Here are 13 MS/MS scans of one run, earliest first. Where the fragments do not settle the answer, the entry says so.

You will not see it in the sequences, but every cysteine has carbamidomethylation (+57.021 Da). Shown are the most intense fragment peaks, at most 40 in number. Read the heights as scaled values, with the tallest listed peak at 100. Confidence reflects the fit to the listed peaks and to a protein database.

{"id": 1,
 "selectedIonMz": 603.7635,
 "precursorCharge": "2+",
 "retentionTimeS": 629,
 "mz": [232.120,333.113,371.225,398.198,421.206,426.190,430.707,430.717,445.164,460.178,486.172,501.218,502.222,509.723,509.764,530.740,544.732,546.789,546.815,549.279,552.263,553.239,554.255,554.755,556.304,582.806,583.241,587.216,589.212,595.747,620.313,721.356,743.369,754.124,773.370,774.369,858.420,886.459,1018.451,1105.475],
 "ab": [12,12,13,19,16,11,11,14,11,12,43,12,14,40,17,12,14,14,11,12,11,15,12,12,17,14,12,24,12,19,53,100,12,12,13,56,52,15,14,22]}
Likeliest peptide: TSCHTACTLR
Estimated probability: 0.99
Other candidates: -
Identified fragments:
y4	549.279
y5 +A	620.313
y6 +T	721.356
y7 +H	858.420
y8 +C	1018.451
y8++	509.723
y9 +S	1105.475
y9++	553.239
b4	486.172
b5 +T	587.216
b8++ +ACT	460.178
y7-NH3++	421.206
y8-NH3++	501.218
y9-NH3++	544.732

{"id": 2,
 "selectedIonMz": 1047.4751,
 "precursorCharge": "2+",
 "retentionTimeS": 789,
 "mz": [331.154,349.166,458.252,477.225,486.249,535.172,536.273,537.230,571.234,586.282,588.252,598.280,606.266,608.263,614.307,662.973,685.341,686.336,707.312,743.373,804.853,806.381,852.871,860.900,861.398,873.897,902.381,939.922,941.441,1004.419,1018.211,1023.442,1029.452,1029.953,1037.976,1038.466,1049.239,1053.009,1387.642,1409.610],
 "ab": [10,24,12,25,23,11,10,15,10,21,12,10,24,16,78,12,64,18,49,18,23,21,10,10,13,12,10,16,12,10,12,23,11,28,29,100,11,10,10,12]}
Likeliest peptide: VDGALKTGNSQ(+0.98)ESVTEQDSK
Estimated probability: 0.15
Other candidates: VDGALKTGN(+0.98)SQESVTEQDSK, 0.10; anything else, 0.75
The site of the modification is ambiguous.
Identified fragments for the leading candidate:
y3 +DSK	349.166
y4 +Q	477.225
y5 +E	606.266
y6 +T	707.312
y7 +V	806.381
b14	1387.642
y3-H2O	331.154
y5-H2O	588.252
precursor-H2O++	1038.466

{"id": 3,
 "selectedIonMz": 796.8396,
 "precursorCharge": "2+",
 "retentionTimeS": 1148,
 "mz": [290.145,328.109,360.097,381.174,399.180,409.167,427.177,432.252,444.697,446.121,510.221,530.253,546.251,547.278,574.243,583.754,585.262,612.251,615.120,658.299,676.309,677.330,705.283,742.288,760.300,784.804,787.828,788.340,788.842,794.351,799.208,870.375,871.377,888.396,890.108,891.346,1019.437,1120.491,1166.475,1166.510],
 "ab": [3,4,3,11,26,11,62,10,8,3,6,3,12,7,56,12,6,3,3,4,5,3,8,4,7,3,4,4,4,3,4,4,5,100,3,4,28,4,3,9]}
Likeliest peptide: (-18.01)-EDTVFMPDEDERK
Estimated probability: 0.75
Other candidates: anything else, 0.25
Identified fragments:
y3 +ERK	432.252
y4 +D	547.278
y7 +PDE	888.396
y7++	444.697
y8 +M	1019.437
y8++	510.221
y9 +F	1166.510
y9++	583.754
b3 +(-18.01)-EDT	328.109
b4 +V	427.177
b5 +F	574.243
b6 +M	705.283
y4-NH3	530.253
y7-NH3	871.377
b4-H2O	409.167
a4	399.180
a5	546.251
precursor-H2O++	787.828
internal DED	360.097
internal PDEDER	742.288

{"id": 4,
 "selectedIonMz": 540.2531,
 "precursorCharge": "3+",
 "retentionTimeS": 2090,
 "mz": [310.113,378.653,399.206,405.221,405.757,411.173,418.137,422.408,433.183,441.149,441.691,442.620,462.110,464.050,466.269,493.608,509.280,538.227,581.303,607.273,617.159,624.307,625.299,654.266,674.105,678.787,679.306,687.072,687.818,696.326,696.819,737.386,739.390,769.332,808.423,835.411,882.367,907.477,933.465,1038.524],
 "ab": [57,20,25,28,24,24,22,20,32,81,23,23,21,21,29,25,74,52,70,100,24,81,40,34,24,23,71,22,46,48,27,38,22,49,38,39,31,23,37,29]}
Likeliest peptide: DIDGHMVNLDK(+43.01)YR
Estimated probability: 0.40
Other candidates: anything else, 0.60
Identified fragments:
y3 +K(+43.01)YR	509.280
y4 +D	624.307
y5 +L	737.386
b5	538.227
b8 +MVN	882.367
b8++	441.691
y4-NH3	607.273
y7-NH3	933.465
b8-NH3++	433.183
internal DGH	310.113

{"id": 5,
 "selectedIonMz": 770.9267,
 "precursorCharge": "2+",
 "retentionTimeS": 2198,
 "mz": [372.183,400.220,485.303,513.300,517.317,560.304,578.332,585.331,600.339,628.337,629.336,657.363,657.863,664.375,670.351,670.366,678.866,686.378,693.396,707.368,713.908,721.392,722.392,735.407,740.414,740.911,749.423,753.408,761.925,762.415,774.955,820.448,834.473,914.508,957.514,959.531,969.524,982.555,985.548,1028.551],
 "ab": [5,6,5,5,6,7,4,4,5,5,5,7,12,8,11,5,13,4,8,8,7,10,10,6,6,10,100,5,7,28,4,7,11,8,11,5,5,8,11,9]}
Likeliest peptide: ALTGGIAHLFK(+43.01)QNK
Estimated probability: 0.85
Other candidates: anything else, 0.15
Identified fragments:
y4	560.304
y5 +F	707.368
y7 +HL	957.514
y8 +A	1028.551
y11++ +GGI	628.337
y12++ +T	678.866
y13++ +L	735.407
b6	513.300
b8 +AH	721.392
b9 +L	834.473
y3-NH3	372.183
y12-NH3++	670.351
a6	485.303
a8	693.396
precursor-H2O++	761.925
precursor-NH3++	762.415

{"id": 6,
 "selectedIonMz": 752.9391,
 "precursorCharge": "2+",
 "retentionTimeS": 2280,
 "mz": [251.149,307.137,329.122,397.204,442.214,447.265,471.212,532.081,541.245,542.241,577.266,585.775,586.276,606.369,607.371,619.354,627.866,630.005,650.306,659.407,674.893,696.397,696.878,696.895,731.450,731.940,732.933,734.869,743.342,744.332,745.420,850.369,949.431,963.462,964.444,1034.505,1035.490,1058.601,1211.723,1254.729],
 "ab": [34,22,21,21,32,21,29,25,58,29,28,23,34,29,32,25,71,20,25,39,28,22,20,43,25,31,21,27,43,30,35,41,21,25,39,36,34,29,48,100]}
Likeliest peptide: IHPVDK(+43.01)LTIQGLK
Estimated probability: 0.25
Other candidates: IHPVDKLTIQGLK(+43.01), 0.10; anything else, 0.65
The site of the modification is ambiguous.
Identified fragments for the leading candidate:
y6	659.407
y9 +DK(+43.01)L	1058.601
y11 +PV	1254.729
y11++	627.866
y12++ +H	696.397
b2 +IH	251.149
b4 +PV	447.265
y11-NH3++	619.354

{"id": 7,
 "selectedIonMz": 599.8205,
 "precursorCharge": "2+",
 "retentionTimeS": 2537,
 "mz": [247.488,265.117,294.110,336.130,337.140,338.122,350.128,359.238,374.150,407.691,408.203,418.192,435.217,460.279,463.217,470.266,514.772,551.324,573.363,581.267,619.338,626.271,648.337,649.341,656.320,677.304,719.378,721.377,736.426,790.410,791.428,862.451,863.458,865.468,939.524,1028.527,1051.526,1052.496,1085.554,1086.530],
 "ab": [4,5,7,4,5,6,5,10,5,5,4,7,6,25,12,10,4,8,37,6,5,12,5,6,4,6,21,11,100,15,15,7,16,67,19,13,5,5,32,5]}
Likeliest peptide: LGYEYITAIR
Estimated probability: 0.99
Other candidates: -
Identified fragments:
y3 +AIR	359.238
y4 +T	460.279
y5 +I	573.363
y6 +Y	736.426
y7 +E	865.468
y8 +Y	1028.527
y8++	514.772
y9 +G	1085.554
b4	463.217
b5 +Y	626.271
a4	435.217
internal GYE	350.128

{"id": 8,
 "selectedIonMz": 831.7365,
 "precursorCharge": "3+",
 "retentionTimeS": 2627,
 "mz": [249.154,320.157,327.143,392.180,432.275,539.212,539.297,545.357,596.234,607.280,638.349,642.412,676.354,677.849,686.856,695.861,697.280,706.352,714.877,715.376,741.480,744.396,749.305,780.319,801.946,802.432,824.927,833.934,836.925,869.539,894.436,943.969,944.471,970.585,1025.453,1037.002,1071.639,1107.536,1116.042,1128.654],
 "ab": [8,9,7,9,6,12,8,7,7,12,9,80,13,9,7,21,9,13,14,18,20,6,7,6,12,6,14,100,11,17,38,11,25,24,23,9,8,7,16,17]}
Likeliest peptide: YVGTWVN(+0.98)GQQEGAAELIHLNHR
Estimated probability: 0.90
Other candidates: -
Identified fragments:
y4	539.297
y5 +H	676.354
y13++	744.396
y15++ +GQ	836.925
y16++ +N(+0.98)	894.436
y17++ +V	943.969
y18++ +W	1037.002
y20++ +GT	1116.042
b3 +YVG	320.157
b5 +TW	607.280
b6 +V	706.352
y20-NH3++	1107.536

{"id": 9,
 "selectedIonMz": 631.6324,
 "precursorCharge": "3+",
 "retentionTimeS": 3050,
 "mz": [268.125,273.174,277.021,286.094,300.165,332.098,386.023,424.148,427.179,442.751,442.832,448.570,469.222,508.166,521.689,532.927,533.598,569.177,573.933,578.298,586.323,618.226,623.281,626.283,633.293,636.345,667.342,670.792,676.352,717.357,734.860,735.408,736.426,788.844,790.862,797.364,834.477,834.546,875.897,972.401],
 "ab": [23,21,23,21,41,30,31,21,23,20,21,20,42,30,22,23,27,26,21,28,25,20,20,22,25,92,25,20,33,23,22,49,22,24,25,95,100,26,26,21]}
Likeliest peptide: WLSDECT(-18.01)NAVVNFLSR
Estimated probability: 0.15
Other candidates: WLS(-18.01)DECTNAVVNFLSR, 0.10; WLSD(-18.01)ECTNAVVNFLSR, 0.10; WLSDE(-18.01)CTNAVVNFLSR, 0.05; anything else, 0.60
The site of the modification is ambiguous.
Identified fragments for the leading candidate:
y5	636.345
y6 +V	735.408
y7 +V	834.477
y14++	797.364
b2 +WL	300.165
y14-NH3++	788.844

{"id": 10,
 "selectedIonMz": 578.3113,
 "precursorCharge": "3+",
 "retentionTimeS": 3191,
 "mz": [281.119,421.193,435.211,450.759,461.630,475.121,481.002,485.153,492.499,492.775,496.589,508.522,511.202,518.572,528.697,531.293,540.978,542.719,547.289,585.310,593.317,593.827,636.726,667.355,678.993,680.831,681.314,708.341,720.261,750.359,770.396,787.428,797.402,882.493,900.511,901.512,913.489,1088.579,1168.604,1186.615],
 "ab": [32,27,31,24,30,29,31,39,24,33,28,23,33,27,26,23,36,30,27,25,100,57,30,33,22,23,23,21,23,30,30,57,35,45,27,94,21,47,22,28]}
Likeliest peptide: VTLSFPSTLQTGTGT(-18.01)LK
Estimated probability: 0.15
Other candidates: VTLSFPSTLQT(-18.01)GTGTLK, 0.10; VTLSFPSTLQTGT(-18.01)GTLK, 0.10; anything else, 0.65
The site of the modification is ambiguous.
Identified fragments for the leading candidate:
y8	787.428
y9 +L	900.511
y9++	450.759
y11 +ST	1088.579
y8-NH3	770.396
y9-H2O	882.493
y12-NH3	1168.604

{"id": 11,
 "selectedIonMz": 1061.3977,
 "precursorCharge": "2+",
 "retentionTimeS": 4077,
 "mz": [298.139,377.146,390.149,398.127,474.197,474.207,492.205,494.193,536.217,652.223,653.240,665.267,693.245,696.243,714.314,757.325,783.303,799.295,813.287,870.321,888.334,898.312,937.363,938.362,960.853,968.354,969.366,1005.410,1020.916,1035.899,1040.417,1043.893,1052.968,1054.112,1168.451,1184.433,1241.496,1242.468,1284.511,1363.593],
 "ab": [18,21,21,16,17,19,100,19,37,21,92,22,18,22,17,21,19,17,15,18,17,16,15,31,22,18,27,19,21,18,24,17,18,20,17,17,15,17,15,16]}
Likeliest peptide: DCIFCELTDSTQCPGTSM
Estimated probability: 0.70
Other candidates: anything else, 0.30
Identified fragments:
y5	492.205
y6 +C	652.223
y9 +STQ	968.354
y11 +TD	1184.433
b4	536.217
b5 +C	696.243
b7 +EL	938.362
b10 +TDS	1241.496
y4-H2O	377.146
y5-H2O	474.197

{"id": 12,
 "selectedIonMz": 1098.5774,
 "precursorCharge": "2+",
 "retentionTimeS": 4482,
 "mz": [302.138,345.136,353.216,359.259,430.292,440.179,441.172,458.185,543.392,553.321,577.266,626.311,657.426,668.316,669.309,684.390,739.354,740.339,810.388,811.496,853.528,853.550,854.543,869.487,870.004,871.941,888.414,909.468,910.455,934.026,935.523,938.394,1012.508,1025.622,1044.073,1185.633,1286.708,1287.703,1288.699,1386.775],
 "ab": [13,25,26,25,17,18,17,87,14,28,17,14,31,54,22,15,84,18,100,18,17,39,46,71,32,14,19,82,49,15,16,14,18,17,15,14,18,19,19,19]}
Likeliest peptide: (+43.01)-ASEQPLAAVTCTAPVNIAVIK
Estimated probability: 0.35
Other candidates: anything else, 0.65
Identified fragments:
y3 +VIK	359.259
y4 +A	430.292
y5 +I	543.392
y6 +N	657.426
y8 +PV	853.550
y10 +TA	1025.622
y11 +C	1185.633
y12 +T	1286.708
y17++	869.487
b6	669.309
b7 +A	740.339
b9 +AV	910.455
y13-H2O++	684.390
b4-H2O	441.172
internal SEQ	345.136
internal PLAA	353.216
y12 iso1	1287.703
y12 iso2	1288.699

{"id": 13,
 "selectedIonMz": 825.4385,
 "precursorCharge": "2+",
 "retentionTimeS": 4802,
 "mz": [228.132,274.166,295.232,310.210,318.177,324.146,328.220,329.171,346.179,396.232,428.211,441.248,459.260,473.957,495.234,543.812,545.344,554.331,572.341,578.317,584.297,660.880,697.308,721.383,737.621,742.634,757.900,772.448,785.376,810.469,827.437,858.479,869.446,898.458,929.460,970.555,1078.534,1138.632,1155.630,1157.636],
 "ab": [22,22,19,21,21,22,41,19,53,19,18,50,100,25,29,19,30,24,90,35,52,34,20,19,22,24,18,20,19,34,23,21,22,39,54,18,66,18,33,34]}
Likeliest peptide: IITMLPTSINAIEAY
Estimated probability: 0.90
Other candidates: -
Identified fragments:
y4	495.234
y10	1078.534
b3 +IIT	328.220
b4 +M	459.260
b5 +L	572.341
b9	970.555
b11 +NA	1155.630
b3-H2O	310.210
b4-H2O	441.248
b5-H2O	554.331
internal ITM	346.179
internal NAIE	428.211
internal PTSINA	584.297

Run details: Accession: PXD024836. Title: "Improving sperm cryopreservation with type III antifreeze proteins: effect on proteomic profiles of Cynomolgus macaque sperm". Washed sperm were sonicated in lysis buffer, and protein was quantified by BCA and digested with trypsin. Peptides were separated on a 25 cm C18 column with a nanoElute UHPLC and analysed label-free on a timsTOF Pro in PASEF mode. Recorded for this sample: organism: Macaca fascicularis; material: sperm. Proteins were subjected to digestion with trypsin. The data come from timsTOF Pro.